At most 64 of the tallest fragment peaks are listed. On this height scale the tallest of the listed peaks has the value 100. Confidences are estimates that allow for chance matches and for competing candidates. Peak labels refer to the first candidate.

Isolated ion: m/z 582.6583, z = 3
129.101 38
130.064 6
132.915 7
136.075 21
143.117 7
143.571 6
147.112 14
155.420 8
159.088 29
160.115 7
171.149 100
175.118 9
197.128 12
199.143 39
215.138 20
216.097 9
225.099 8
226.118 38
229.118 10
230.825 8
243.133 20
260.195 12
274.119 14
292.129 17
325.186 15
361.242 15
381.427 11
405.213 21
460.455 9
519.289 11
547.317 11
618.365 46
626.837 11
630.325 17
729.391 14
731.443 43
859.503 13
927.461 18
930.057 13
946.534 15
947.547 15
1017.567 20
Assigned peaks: 147.11 (y1+ +K); 260.20 (y2+ +I); 361.24 (y3+ +T); 547.32 (y4+ +W); 618.37 (y5+ +A); 731.44 (y6+ +I); 859.50 (y7+ +Q); 946.53 (y8+ +S); 1017.57 (y9+ +A); 292.13 (b2+ +QY); 405.21 (b3+ +L); 630.33 (b5+ +PQ); 729.39 (b6+ +V); 129.10 (y1-H2O+); 274.12 (b2-H2O+); 325.19 (int(PQV)); 136.08 (imm Y)
Assignment: QYLPQVASQIAWTIK (confidence 99%)
Share of listed intensity explained: 44%
Precursor neutral mass: 1744.953 Da
Stretches of unproven order: Q1-Y2, P4-Q5

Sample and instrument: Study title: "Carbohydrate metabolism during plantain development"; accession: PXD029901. Sample organism: Musa AAB Group. Sample conditions: material: fruit pulp; extract: phenol extraction, ammonium acetate precipitation, tryptic digest. Protease: trypsin. The instrument used was Q Exactive.